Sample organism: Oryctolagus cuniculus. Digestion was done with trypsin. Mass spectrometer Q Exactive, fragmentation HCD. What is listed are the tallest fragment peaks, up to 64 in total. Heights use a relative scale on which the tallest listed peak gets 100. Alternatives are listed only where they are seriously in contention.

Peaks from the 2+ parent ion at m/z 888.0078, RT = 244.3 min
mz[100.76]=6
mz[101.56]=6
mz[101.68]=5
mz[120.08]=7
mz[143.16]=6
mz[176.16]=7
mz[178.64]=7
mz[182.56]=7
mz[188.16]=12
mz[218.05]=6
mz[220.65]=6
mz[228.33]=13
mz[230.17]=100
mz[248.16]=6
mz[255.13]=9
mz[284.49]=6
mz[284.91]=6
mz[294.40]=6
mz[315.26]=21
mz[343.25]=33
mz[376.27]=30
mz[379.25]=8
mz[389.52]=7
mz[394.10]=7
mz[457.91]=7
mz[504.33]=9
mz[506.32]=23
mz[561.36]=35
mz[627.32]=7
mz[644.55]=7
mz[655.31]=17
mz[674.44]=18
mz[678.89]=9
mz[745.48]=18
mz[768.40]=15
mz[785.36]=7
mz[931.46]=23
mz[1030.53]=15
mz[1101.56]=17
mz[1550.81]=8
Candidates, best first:
- [TMT6plex]-LYC[Methylthio]IYVAIGQK[TMT6plex]: confident, 99%
Modifications: a TMT 6/10/11-plex tag on the N-terminus, methylthio (MMTS) blocking on C3 and a TMT 6/10/11-plex tag on K11
Theoretical neutral mass: 1773.9927 Da
Mass error: +4.7 ppm
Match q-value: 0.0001
Protein: ATP synthase subunit alpha (ATP5F1A, G1SKT4)
Residues: 242-252
Species: Oryctolagus cuniculus
Measured neutral mass: 1774.001 Da
Residues the ladder does not order: none
Assigned peaks: {"y1 +K[TMT6plex]": 376.27, "y2 +Q": 504.33, "y3 +G": 561.36, "y4 +I": 674.44, "y5 +A": 745.48, "b1 +[TMT6plex]-L": 343.25, "b2 +Y": 506.32, "b3 +C[Methylthio]": 655.31, "b4 +I": 768.40, "b5 +Y": 931.46, "b6 +V": 1030.53, "b7 +A": 1101.56, "a1": 315.26, "a3": 627.32, "cleaved tag": 230.17}